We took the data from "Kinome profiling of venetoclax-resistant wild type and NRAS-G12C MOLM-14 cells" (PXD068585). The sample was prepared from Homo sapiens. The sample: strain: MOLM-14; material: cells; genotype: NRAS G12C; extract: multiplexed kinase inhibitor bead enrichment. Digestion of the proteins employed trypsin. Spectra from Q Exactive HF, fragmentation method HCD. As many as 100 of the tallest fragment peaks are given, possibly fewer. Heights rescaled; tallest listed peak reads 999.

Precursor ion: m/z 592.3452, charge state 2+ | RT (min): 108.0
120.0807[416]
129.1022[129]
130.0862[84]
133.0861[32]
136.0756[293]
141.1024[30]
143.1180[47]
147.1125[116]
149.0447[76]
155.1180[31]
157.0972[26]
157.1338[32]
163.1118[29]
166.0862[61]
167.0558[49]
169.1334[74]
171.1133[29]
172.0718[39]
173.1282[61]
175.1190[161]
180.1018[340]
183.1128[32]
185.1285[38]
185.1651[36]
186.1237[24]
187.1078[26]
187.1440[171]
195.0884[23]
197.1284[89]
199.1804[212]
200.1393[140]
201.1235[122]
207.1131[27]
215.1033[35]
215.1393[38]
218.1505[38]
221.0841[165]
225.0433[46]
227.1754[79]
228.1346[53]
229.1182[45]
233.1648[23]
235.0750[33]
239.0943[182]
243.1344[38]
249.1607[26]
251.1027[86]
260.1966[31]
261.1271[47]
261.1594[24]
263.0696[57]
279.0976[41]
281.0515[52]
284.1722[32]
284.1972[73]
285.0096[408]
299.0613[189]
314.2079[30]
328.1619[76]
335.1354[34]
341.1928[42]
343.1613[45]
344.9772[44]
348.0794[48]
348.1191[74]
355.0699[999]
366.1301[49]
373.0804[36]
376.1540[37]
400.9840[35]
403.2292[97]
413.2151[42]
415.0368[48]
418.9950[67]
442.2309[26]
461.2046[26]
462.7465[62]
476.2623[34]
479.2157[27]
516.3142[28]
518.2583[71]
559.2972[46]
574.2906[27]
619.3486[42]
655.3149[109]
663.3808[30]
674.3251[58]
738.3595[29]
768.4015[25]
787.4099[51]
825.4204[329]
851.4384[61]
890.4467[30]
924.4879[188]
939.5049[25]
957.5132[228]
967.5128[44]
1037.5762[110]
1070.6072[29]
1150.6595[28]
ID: IIGLLDAFGHK 0.98
Molecular formula: C56H90N14O14 | Mass error: -0.2 ppm | Explained intensity: 20% | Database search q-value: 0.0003 | Protein match: Cyclin-dependent kinase 7 (CDK7, P50613) | Protein positions: 74-84 | Protein's organism: Homo sapiens | Observed mass: 1182.676 Da | Residues the ladder does not order: A7-F8
Assignments:
120.08 imm F
957.51 y9
199.18 a2
129.10 y1-18
147.11 y1
1037.58 b10
130.09 y1-17
227.18 b2
284.20 b3
674.33 y6
787.41 y7
559.30 y5
341.19 y3
284.17 y2
1070.61 y10
939.50 y9-18